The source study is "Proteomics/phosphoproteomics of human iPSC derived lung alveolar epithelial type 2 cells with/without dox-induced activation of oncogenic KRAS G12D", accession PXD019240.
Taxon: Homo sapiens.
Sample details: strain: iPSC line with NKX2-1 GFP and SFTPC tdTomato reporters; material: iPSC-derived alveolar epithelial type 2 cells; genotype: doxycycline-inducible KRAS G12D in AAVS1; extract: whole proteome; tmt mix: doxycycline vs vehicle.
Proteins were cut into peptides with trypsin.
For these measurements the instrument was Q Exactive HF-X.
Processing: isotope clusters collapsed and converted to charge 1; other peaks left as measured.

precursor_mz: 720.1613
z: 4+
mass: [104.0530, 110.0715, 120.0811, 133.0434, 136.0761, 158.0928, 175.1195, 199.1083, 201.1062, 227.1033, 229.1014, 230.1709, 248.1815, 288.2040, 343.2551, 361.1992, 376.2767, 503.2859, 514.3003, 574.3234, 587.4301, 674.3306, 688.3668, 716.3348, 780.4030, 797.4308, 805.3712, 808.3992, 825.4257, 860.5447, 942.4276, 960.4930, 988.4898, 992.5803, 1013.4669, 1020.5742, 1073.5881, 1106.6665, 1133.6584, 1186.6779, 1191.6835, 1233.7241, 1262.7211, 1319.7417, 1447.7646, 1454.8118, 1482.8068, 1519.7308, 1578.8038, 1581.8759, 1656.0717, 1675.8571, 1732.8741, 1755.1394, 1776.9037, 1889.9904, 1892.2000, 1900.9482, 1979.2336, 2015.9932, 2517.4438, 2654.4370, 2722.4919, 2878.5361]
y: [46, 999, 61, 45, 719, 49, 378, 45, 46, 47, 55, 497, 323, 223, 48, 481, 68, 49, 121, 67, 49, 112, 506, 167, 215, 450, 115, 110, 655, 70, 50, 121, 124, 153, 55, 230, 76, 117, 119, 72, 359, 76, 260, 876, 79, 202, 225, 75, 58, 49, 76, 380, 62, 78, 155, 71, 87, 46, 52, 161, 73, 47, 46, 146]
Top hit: (tmt)-NLLK(tmt)EEK(tmt)LVHSYPYDWR
Reliability: 65%
Other possibilities: -
Matched peaks: immonium H (110.0715), immonium Y (136.0761), tag ion (230.1709), y2+ (361.1992), y1+ (175.1195), b10+ (1892.2000), b9+ (1755.1394), b8+ (1656.0717), b15+ (2517.4438), b11+ (1979.2336), y1-NH3+ (158.0928)